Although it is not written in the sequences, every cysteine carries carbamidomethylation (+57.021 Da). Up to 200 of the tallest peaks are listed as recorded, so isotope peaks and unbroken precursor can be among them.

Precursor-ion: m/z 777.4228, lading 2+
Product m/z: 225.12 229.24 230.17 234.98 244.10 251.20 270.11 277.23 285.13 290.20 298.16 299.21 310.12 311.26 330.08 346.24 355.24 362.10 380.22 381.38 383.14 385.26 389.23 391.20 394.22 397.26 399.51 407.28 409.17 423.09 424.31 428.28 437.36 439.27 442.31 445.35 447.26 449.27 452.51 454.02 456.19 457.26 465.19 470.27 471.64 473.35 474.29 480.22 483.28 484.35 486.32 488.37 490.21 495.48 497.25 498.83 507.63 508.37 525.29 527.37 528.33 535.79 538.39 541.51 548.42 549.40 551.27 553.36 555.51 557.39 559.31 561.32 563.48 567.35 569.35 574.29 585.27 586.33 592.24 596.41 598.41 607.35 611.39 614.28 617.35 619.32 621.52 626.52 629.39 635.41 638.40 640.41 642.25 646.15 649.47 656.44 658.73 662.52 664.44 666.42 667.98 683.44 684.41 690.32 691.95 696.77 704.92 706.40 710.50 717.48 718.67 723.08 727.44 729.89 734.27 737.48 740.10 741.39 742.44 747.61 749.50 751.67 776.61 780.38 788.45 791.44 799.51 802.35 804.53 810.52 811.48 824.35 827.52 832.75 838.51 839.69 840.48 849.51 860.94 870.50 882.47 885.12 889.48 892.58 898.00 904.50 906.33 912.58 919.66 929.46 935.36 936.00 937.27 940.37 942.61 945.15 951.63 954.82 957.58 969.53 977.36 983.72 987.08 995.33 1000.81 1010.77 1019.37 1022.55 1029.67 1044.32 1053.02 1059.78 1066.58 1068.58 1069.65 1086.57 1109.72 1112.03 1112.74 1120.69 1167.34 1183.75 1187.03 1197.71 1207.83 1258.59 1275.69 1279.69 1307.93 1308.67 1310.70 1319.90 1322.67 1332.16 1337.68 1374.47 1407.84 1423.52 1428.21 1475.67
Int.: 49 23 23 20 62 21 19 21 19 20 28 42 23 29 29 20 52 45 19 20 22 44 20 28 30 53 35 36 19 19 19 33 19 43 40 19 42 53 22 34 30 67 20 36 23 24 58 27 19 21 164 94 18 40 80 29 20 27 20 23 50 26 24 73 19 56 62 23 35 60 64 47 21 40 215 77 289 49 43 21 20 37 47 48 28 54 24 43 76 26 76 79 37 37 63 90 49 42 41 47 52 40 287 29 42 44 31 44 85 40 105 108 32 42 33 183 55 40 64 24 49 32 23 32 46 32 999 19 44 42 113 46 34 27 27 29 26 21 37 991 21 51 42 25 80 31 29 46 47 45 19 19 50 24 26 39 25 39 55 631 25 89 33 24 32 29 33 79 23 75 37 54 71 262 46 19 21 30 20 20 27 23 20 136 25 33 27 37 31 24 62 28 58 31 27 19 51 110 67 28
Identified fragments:
488.37: y4
559.31: y5
799.51: y7
870.50: y8
969.53: y9
1068.58: y10
1197.71: y11
244.10: b3
486.32: b5
585.27: b6
1066.58: b11
1407.84: b14
567.35: b6-18
666.42: b7-18
737.48: b8-18
586.33: b6 iso1
1069.65: y10 iso1
Call: DAGLEVVAPE[Methyl]APFPK
Probability correct: 85%
Other possibilities: anything else, probability 15%
PTMs: methylation on E10
Formula: C72H112N16O22
Calculated monoisotopic mass: 1552.8137 Da
Bonds covered: 9 of 14
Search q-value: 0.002
Neutral mass: 1552.831 Da
Order not fixed by the main ion series: D1-G3, P9-E10, P12-P14

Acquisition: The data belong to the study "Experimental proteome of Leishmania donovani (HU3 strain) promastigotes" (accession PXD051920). The sample under study is from Leishmania donovani. The sample: strain: HU3; material: promastigote cells; time: mid-logarithmic growth phase; medium: RPMI with 10% fetal bovine serum and hemin. The proteins were cleaved with trypsin. Spectrometer: LTQ Orbitrap Velos. Expect fragment mass errors of up to 0.5 m/z.